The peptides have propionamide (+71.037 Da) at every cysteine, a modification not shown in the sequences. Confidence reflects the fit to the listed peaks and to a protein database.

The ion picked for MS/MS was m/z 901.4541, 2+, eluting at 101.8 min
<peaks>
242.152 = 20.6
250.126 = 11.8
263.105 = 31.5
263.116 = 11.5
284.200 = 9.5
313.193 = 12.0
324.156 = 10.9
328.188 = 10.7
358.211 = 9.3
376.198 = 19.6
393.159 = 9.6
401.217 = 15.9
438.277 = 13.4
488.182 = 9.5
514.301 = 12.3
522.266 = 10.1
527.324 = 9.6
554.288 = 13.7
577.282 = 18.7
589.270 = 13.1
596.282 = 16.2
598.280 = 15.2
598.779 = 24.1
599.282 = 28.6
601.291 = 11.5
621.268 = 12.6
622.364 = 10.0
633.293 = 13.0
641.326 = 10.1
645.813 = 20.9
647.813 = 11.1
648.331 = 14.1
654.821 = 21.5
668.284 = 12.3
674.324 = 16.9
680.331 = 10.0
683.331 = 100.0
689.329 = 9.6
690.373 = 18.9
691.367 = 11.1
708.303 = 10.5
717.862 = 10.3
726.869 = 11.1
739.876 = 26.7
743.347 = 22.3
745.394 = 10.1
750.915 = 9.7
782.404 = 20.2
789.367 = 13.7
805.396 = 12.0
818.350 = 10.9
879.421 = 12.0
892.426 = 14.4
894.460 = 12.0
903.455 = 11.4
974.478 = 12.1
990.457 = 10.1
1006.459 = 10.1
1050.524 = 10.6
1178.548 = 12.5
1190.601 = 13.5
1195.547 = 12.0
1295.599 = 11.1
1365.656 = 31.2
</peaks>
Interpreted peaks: y(3)+ 324.16, b(5)+ 577.28, b(6)+ 690.37, b(7)+ 805.40, b(8)+ 892.43, b(11)+ 1195.55, b(13)+ 1365.66
Hits:
1. LAACFLDSMATLGLAAY	0.90
Modified residues: only the fixed ones
Formula: C81H128N18O24S2
Observed mass: 1800.894 Da

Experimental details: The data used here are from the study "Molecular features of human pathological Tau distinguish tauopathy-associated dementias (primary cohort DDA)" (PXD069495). The origin of the sample is Homo sapiens. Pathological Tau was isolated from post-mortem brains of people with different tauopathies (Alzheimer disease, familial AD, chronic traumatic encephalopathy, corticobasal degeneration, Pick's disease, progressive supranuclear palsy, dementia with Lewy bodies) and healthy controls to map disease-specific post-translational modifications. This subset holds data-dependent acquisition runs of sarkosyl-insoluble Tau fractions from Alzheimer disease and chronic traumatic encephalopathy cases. Sample conditions: material: cerebral cortex; clinical group: chronic traumatic encephalopathy; extract: sarkosyl-insoluble fraction. Proteins were proteolysed with trypsin. The mass spectrometer was timsTOF Pro.